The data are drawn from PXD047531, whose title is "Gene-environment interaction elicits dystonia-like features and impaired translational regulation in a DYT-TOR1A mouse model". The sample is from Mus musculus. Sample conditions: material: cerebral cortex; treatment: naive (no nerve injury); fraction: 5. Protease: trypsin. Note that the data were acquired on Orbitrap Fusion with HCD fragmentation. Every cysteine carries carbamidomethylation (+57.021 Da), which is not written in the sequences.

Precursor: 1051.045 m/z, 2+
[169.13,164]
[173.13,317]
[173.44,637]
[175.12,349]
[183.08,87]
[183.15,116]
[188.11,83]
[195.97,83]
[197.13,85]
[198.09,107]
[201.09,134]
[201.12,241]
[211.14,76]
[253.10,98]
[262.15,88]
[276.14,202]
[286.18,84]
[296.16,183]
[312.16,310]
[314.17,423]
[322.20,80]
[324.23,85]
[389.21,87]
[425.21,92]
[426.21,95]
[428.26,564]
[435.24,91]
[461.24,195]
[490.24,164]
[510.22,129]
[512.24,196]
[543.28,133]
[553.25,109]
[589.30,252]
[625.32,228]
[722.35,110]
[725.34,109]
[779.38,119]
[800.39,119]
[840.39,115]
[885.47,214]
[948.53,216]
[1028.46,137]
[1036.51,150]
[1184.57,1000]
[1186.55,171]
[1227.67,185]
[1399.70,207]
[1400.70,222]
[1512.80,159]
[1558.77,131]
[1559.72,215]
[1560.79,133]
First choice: [Delta:H(2)C(2)]-SSIFQISKPPLQSGDWER - 40%
Marked peaks: y1 (175.12), b2-H2O (183.08), b2 (201.09), a3 (286.18), b3-H2O (296.16), b3 (314.17), b4 (461.24), y3 (490.24), b5 (589.30), y10 (1184.57), y12 (1399.70), y12 M+1 (1400.70), y13 (1512.80)